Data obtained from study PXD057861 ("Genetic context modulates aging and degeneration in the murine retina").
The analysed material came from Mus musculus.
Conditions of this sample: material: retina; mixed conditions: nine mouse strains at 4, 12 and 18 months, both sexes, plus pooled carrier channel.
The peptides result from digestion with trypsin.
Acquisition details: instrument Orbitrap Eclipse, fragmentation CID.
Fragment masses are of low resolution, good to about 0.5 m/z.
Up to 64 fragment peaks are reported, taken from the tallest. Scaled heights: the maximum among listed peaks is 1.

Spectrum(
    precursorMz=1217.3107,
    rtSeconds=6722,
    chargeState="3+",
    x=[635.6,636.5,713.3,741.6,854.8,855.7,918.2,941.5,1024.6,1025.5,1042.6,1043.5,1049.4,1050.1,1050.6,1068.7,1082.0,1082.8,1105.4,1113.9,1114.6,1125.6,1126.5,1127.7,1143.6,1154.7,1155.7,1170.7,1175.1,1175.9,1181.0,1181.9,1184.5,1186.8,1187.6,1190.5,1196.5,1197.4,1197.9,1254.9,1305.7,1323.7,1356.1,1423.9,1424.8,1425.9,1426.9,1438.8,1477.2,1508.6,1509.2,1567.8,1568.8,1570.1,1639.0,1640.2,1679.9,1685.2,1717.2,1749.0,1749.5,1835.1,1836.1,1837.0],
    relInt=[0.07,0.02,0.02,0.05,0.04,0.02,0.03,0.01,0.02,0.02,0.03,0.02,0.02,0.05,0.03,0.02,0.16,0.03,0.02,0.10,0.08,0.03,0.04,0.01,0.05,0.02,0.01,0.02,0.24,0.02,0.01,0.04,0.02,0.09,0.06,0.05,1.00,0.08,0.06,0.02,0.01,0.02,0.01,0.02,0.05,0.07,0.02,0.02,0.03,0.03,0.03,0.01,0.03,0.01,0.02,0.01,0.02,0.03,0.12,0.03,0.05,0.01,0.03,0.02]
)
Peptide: [TMTpro]-SYWLSTTAPLPM[Oxidation]M[Oxidation]PVAEEEIK[TMTpro]PYISR (confidence 0.90)
Mods: a TMTpro tag on the N-terminus, oxidation on M12, oxidation on M13 and a TMTpro tag on K21; Theoretical neutral mass: 3648.9069 Da; Precursor mass error: +0.9 ppm; Share of listed intensity explained: 51%; Cleavages seen: 8 of 25; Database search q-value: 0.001; From protein: Collagen alpha-2(IV) chain (Col4a2, P08122); Location: 1559-1584; Taxon: Mus musculus; Measured neutral mass: 3648.910 Da; Order taken from the database: S1-W3, S5-T6, A8-L10, P11-M13, P14-V15, A16-K21, P22-R26
Fragment assignments: 635.6 is y5, 1639.0 is y11, 918.2 is y13++, 1113.9 is y16++, 741.6 is b3, 854.8 is b4, 1042.6 is b6, 1143.6 is b7, 1424.8 is b10, 1508.6 is b21++, 1050.6 is y6-NH3, 1024.6 is b6-H2O, 1196.5 is b8-H2O, 1186.8 is a8, 636.5 is y5 iso1, 855.7 is b4 iso1, 1025.5 is b6-H2O iso1, 1043.5 is b6 iso1, 1197.4 is b8-H2O iso1